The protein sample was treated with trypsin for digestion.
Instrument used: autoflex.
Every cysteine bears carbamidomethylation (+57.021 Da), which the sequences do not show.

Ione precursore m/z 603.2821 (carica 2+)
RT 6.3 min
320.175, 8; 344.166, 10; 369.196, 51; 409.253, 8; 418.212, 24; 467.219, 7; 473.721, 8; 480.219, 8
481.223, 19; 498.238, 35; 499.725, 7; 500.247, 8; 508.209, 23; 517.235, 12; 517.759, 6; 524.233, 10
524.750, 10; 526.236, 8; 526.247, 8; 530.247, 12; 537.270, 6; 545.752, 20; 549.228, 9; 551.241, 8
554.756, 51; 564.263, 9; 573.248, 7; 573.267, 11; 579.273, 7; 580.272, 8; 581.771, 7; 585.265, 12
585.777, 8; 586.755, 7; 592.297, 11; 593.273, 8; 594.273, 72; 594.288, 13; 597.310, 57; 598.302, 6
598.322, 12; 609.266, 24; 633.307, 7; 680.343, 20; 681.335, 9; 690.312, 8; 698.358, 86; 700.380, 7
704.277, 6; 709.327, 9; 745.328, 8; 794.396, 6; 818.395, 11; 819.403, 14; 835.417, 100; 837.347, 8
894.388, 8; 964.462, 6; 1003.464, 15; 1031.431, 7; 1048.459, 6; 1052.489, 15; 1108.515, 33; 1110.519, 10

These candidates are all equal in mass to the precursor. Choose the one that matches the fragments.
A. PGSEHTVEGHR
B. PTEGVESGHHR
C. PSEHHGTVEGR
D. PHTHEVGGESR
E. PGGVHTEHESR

A; PGSEHTVEGHR.

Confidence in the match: very high
Fragment annotation:
  369.196 y3
  418.212 y7(2+)
  473.721 y8-H2O(2+)
  480.219 a5
  481.223 y4-NH3
  498.238 y4
  508.209 b5
  517.235 y9-H2O(2+)
  526.247 y9(2+)
  545.752 y10-H2O(2+)
  554.756 y10(2+)
  580.272 y5-NH3
  594.288 prec-H2O(2+)
  597.310 y5
  609.266 b6
  680.343 y6-H2O
  681.335 y6-NH3
  690.312 b7-H2O
  698.358 y6
  818.395 y7-NH3
  835.417 y7
  894.388 b9
  964.462 y8
  1108.515 y10